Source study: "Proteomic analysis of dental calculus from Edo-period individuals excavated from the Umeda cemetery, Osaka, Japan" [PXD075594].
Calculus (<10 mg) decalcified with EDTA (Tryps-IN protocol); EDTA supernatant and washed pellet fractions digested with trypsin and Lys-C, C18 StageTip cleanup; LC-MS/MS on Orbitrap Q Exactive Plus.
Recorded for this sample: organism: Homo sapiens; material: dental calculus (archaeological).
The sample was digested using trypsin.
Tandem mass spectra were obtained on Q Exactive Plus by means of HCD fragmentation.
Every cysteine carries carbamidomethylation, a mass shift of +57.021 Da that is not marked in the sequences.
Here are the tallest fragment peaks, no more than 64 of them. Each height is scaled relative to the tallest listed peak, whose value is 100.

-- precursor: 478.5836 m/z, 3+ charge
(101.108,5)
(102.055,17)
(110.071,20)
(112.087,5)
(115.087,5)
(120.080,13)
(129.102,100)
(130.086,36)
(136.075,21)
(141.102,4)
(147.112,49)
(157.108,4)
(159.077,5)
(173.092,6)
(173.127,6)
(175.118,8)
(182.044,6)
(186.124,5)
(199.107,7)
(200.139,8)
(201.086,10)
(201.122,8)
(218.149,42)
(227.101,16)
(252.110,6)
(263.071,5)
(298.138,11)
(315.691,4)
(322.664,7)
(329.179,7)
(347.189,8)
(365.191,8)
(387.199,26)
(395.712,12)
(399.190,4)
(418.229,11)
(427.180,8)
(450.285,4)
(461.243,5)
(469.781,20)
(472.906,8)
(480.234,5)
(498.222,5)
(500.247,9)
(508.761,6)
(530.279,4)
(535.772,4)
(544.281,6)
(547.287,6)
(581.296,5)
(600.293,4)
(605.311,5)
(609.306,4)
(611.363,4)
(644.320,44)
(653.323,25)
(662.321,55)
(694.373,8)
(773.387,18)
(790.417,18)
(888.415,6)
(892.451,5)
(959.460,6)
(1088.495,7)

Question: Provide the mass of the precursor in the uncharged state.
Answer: 1432.729 Da, the result of (m/z minus 1.00728) times 3.

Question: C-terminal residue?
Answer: K, lysine.

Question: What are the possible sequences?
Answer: KGGRYLDPEAEAK
Estimated confidence: firm, 99%

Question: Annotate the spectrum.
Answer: {"129.102": "y1-H2O", "147.112": "y1", "644.320": "y6", "218.149": "y2", "130.086": "y1-NH3", "387.199": "b7-NH3^2", "653.323": "y12^2", "136.075": "imm. Y", "773.387": "b7-NH3", "790.417": "b7", "102.055": "imm. E", "227.101": "internal-PE", "395.712": "b7^2", "298.138": "internal-PEA", "418.229": "y4", "201.086": "internal-EA", "500.247": "b9-NH3^2", "472.906": "precursor-NH3^3", "427.180": "internal-PEAE", "201.122": "y2-NH3", "347.189": "y3", "200.139": "y2-H2O", "322.664": "y6^2", "329.179": "y3-H2O", "199.107": "internal-PE-CO", "544.281": "b10^2", "508.761": "b9^2", "173.092": "internal-EA-CO", "101.108": "a1", "112.087": "imm. R-NH3", "186.124": "b2", "600.293": "b11-NH3^2"}

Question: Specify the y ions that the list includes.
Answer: y1, y2, y3, y4, y6 and y12.

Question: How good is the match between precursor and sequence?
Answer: m/z calculated: 478.5843. Resulting error: -1.4 ppm.

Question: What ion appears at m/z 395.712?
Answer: m/z 395.712: b7^2, the first 7 residues (KGGRYLD), charge 2+.